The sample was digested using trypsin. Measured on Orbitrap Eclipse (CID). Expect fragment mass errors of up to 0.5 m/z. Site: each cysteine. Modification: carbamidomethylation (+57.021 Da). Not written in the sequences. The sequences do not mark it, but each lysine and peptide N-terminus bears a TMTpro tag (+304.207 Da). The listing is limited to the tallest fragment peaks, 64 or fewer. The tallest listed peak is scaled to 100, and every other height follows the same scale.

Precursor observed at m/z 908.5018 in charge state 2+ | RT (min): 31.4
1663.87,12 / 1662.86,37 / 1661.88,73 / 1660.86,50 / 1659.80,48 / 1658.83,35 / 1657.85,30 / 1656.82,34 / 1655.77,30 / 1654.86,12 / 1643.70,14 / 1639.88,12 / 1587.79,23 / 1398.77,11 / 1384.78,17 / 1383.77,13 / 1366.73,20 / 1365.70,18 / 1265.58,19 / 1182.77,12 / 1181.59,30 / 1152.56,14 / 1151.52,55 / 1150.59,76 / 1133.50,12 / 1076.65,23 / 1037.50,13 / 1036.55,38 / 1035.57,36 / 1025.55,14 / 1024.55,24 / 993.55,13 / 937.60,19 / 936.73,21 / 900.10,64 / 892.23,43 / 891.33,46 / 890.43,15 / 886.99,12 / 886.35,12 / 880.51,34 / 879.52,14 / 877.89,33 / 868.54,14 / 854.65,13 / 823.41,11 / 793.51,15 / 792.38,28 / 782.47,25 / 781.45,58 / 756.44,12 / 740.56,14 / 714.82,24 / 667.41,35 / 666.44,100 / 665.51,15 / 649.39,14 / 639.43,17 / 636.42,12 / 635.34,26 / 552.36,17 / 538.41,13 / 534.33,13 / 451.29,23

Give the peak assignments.
451.29 y1; 538.41 y2; 639.43 y3; 740.56 y4; 936.73 y6; 993.55 y7; 1181.59 y9; 1383.77 y11; 635.34 b3; 823.41 b5; 880.51 b6; 1076.65 b8; 1365.70 b11; 1366.73 y11-NH3; 636.42 b3 M+1; 1182.77 y9 M+1

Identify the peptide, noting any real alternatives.
1. QSDTSGPVTTSK, firm

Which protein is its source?
Huntingtin (HTT, P42858), residues 1212 to 1223.